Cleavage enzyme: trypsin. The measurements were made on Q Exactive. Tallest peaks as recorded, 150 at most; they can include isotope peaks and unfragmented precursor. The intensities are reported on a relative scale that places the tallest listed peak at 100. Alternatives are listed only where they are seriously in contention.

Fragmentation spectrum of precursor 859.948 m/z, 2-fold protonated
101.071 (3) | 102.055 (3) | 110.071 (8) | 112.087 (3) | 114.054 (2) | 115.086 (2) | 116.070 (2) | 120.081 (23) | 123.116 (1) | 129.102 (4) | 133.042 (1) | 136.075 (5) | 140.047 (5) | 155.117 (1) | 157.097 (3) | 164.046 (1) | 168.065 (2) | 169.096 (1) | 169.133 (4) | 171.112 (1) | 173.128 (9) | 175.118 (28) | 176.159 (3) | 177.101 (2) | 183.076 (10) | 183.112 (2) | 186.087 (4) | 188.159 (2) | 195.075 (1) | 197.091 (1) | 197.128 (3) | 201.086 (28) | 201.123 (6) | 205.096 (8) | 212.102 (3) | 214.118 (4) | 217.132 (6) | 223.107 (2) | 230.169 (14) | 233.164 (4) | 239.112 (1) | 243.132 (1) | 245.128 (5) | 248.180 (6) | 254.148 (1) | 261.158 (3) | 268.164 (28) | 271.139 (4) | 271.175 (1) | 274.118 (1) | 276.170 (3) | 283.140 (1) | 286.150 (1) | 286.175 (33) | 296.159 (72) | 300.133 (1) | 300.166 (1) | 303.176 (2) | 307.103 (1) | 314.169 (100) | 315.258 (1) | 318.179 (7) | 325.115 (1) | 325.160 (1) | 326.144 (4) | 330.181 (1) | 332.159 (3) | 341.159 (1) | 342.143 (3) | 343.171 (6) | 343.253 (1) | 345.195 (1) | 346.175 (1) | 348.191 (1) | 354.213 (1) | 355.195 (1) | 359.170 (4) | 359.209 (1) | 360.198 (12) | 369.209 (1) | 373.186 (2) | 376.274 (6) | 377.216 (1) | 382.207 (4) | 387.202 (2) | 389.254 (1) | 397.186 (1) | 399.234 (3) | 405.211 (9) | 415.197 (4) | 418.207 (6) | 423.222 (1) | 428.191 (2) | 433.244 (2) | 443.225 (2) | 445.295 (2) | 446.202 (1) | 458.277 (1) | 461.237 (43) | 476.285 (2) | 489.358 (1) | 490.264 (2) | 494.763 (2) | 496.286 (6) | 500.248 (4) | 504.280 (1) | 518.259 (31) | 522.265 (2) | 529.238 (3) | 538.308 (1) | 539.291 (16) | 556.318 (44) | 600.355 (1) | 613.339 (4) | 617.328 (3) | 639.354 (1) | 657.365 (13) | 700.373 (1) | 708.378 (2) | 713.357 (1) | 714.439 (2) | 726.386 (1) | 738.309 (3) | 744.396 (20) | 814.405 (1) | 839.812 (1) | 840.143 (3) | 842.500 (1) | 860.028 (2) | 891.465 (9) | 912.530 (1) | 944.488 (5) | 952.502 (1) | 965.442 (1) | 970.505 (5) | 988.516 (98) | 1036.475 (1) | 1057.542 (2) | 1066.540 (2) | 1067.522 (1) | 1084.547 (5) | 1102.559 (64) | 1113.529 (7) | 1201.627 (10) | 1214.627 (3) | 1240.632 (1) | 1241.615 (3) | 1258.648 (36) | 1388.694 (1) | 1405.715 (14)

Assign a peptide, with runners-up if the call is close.
(+42.01)-ASLFGVNPFSTPVGQR
Conf.: 99%

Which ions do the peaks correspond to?
175.118 y1 +R; 303.176 y2 +Q; 360.198 y3 +G; 556.318 y5 +PV; 657.365 y6 +T; 744.396 y7 +S; 891.465 y8 +F; 988.516 y9 +P; 494.763 y9^2; 1102.559 y10 +N; 1201.627 y11 +V; 1258.648 y12 +G; 1405.715 y13 +F; 114.054 b1 +(+42.01)-A; 201.086 b2 +S; 314.169 b3 +L; 461.237 b4 +F; 518.259 b5 +G; 617.328 b6 +V; 286.150 y2-NH3; 343.171 y3-NH3; 539.291 y5-NH3; 639.354 y6-H2O; 726.386 y7-H2O; 970.505 y9-H2O; 1084.547 y10-H2O; 1240.632 y12-H2O; 1241.615 y12-NH3; 1388.694 y13-NH3; 183.076 b2-H2O; 296.159 b3-H2O; 443.225 b4-H2O; 500.248 b5-H2O; 713.357 b7-H2O; 286.175 a3; 433.244 a4; 490.264 a5; 129.102 internal-GV-CO; 157.097 internal-GV; 169.133 internal-PV-CO; 173.128 internal-SL-CO; 177.101 internal-FG-CO; 183.112 internal-SL-H2O; 186.087 internal-GQ; 197.128 internal-PV; 201.123 internal-SL; 205.096 internal-FG; 212.102 internal-NP; 214.118 internal-VN; 217.132 internal-PF-CO; 233.164 internal-LF-CO; 245.128 internal-PF; 254.148 internal-PVG; 261.158 internal-LF; 271.139 internal-GVN; 318.179 internal-LFG; 330.181 internal-SLF-H2O; 332.159 internal-PFS; 348.191 internal-SLF; 355.195 internal-TPVG; 359.170 internal-NPF; 382.207 internal-PVGQ; 405.211 internal-SLFG; 418.207 internal-FGVN; 446.202 internal-NPFS; 101.071 imm(Q); 112.087 imm(R-NH3); 120.081 imm(F)

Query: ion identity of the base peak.
For m/z 314.169, the assignment is b3: the first 3 residues (ASL), charge 1+.

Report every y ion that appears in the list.
y1, y2, y3, y5, y6, y7, y8, y9, y10, y11, y12 and y13.

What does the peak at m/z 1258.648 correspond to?
At m/z 1258.648: y12, corresponding to the last 12 residues (GVNPFSTPVGQR), charge 1+.

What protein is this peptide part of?
TOM1-like protein 2 (NEMVEDRAFT_v1g100273, A7S0W4), residues 2 to 17.